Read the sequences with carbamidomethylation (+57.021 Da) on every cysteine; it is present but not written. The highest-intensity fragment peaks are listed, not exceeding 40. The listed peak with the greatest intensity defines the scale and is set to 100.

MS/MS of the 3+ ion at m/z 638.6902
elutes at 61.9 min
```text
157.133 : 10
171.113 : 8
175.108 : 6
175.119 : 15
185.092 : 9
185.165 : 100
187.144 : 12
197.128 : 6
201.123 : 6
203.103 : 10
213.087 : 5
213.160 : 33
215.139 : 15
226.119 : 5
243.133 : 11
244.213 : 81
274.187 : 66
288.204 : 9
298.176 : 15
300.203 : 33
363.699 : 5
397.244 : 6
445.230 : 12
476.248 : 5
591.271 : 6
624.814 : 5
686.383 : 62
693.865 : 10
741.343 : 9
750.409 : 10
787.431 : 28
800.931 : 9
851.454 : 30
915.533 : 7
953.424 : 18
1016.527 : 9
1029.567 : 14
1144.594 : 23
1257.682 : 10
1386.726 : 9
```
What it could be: {"VITTIEIDNKTPLSDVR": "70%", "VLTTIEIDNKTPLSDVR": "30%"}
The sequence fits with Ile and with Leu.
Peaks accounted for, taking the likeliest candidate: 175.119: y1+; 274.187: y2+; 476.248: y4+; 686.383: y6+; 787.431: y7+; 915.533: y8+; 1029.567: y9+; 1144.594: y10+; 1257.682: y11+; 1386.726: y12+; 693.865: y12++; 750.409: y13++; 800.931: y14++; 851.454: y15++; 213.160: b2+; 397.244: b4-H2O+; 185.165: a2+; 175.108: int. TT-CO; 185.092: int. TT-H2O; 187.144: int. IT-CO; 197.128: int. IT-H2O; 201.123: int. LS; 203.103: int. TT; 215.139: int. IT; 243.133: int. IE; 298.176: int. PLS; 445.230: int. TTIE

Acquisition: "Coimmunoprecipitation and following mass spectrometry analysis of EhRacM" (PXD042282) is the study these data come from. The sample material stems from Entamoeba histolytica HM-1:IMSS. The digest was prepared with trypsin. Measurements were performed with Orbitrap Fusion Lumos as the instrument.